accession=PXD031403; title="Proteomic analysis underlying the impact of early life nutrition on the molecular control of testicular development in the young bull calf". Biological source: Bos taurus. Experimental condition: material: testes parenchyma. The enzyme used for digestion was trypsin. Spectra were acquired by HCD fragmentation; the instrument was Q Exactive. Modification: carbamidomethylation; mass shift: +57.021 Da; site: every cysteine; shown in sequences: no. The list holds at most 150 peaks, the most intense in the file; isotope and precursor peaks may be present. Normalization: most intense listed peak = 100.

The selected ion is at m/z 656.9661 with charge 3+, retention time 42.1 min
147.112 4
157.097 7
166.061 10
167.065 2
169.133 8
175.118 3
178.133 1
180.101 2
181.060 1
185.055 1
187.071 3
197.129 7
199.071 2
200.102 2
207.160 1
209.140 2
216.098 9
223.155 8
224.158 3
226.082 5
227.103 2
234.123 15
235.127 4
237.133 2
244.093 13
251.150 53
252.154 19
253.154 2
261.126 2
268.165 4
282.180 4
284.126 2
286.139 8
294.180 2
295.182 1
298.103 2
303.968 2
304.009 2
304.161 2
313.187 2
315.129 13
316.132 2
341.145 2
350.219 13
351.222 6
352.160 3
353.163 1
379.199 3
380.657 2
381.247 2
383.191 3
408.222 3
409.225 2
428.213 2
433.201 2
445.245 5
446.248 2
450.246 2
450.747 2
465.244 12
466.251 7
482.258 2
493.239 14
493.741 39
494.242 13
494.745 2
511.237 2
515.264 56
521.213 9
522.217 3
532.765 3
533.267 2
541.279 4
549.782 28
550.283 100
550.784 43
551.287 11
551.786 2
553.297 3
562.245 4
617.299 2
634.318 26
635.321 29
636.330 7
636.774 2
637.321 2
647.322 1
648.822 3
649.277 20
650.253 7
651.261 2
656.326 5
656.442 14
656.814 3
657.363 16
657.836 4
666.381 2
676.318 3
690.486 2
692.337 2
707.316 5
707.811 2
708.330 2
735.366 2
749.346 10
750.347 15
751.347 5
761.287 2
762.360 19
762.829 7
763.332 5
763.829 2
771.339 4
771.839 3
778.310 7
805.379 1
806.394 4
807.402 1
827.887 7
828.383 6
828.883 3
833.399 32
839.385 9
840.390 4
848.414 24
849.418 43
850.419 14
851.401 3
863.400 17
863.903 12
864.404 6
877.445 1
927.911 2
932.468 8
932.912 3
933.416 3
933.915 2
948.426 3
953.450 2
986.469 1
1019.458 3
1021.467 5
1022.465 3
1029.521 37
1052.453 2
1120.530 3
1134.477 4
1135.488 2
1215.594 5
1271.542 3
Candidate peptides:
#1 NEAIQAAHDAVAQEGQ[Deamidated]CR | 95%
Chemical formula: C78H125N27O31S; Calculated monoisotopic mass: 1967.8756 Da; Precursor error: +0.5 ppm; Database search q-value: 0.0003; Order not shown by the fragments: G15-C17
Assignments: 175.118 y1, 216.098 a2, 226.082 b2-H2O, 244.093 b2, 298.103 b3-NH3, 315.129 b3, 316.132 b3 iso1, 380.657 y6-H2O++, 428.213 b4, 511.237 b10++, 521.213 y4, 522.217 y4 iso1, 650.253 y5, 651.261 y5 iso1, 707.316 y13++, 707.811 y13++ iso1, 761.287 y6-NH3, 762.829 y14-NH3++, 763.332 y14-NH3++ iso1, 763.829 y14-NH3++ iso2, 771.339 y14++, 771.839 y14++ iso1, 778.310 y6, 827.887 y15++, 828.383 y15++ iso1, 828.883 y15++ iso2, 863.400 y16++, 863.903 y16++ iso1, 864.404 y16++ iso2, 927.911 y17++, 948.426 y8, 1019.458 y9, 1021.467 b10, 1022.465 b10 iso1, 1120.530 b11, 1134.477 y10, 1135.488 y10 iso1, 1271.542 y11